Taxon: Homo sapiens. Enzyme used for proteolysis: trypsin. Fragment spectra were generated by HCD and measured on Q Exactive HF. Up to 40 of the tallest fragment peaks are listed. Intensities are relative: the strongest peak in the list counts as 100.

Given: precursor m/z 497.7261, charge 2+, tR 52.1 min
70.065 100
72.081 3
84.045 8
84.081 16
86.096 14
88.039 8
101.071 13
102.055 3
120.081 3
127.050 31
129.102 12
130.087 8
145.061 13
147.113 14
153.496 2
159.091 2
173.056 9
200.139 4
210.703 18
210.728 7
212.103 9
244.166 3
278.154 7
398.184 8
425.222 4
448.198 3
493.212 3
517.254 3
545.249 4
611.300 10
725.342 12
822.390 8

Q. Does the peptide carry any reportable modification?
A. Nope.

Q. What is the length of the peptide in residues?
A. 8 residues.

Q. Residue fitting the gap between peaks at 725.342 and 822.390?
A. Difference 97.048, in line with proline (P) (residue mass 97.053).

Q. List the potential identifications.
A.
* GDPNWFMK (99%)

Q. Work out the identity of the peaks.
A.
y_1 +K	147.113
y_2 +M	278.154
y_3 +F	425.222
y_4 +W	611.300
y_5 +N	725.342
y_6 +P	822.390
b_2 +GD	173.056
y_1-H2O	129.102
y_1-NH3	130.087
a_2	145.061
int PN	212.103
int PNW	398.184
int NWF	448.198
int PNWF	545.249
immonium P	70.065
immonium K-NH3	84.081
immonium D	88.039
immonium F	120.081
immonium W	159.091

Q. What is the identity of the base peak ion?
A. Ion: immonium P. m/z: 70.065. Corresponds to the immonium ion of proline.

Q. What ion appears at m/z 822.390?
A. What appears at m/z 822.390 is y_6, namely the last 6 residues (PNWFMK), charge 1+.